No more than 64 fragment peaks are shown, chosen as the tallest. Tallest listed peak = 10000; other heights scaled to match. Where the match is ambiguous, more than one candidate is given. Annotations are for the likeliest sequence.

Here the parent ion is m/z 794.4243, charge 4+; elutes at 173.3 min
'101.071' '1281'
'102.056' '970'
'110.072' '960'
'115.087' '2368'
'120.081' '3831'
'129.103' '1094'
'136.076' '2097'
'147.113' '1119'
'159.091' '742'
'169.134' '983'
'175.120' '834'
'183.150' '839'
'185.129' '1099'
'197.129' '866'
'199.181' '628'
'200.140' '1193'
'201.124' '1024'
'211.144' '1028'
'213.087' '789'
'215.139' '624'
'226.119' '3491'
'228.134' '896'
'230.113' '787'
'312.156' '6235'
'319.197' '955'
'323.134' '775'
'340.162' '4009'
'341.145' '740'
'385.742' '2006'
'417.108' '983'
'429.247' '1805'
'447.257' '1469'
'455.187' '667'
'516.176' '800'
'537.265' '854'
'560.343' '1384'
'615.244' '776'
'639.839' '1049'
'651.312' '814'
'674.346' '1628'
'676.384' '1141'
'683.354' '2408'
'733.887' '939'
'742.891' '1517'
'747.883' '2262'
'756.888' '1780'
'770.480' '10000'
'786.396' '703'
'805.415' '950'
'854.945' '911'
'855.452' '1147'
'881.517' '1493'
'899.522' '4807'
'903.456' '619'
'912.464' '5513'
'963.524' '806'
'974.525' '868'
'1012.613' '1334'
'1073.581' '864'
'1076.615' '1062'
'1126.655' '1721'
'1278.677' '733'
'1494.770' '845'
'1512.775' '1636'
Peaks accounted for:
* 101.071 = imm(Q)
* 102.056 = imm(E)
* 110.072 = imm(H)
* 120.081 = imm(F)
* 129.103 = y1-H2O
* 147.113 = y1
* 169.134 = internal PV-CO
* 183.150 = internal PL-CO
* 185.129 = b2
* 197.129 = internal PV
* 200.140 = y2-H2O
* 201.124 = y2-NH3
* 211.144 = internal PL
* 213.087 = internal DP
* 226.119 = internal PQ
* 228.134 = internal NI
* 230.113 = internal QT
* 312.156 = internal PVD
* 319.197 = y3
* 340.162 = internal PQN
* 341.145 = internal DPQ
* 385.742 = y7++
* 429.247 = y4-H2O
* 447.257 = y4
* 455.187 = internal DPQN
* 537.265 = internal PVDPQ
* 560.343 = y5
* 639.839 = b11++
* 651.312 = internal PVDPQN
* 674.346 = b12-H2O++
* 676.384 = y12++
* 683.354 = b12++
* 747.883 = b13-H2O++
* 756.888 = b13++
* 770.480 = y7
* 805.415 = b14++
* 854.945 = b15++
* 855.452 = b15++ isotope
* 881.517 = y8-H2O
* 899.522 = y8
* 903.456 = b16-H2O++
* 912.464 = b16++
* 963.524 = b8
* 1012.613 = y9
* 1076.615 = b9
* 1126.655 = y10
* 1278.677 = b11
* 1494.770 = b13-H2O
* 1512.775 = b13
Peptide matches:
1. IAVEHLDK[+57.0215]ISDSFPVDPQNIEPLIQTAK	possible, 45%
2. IAVEH[+57.0215]LDKISDSFPVDPQNIEPLIQTAK	unlikely, 20%

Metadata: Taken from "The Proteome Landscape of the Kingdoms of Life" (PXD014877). Recorded for this sample: organism: Gallus gallus; fraction: high-pH fraction 7. Proteins were subjected to digestion with trypsin. Data were collected with HCD fragmentation on Q Exactive.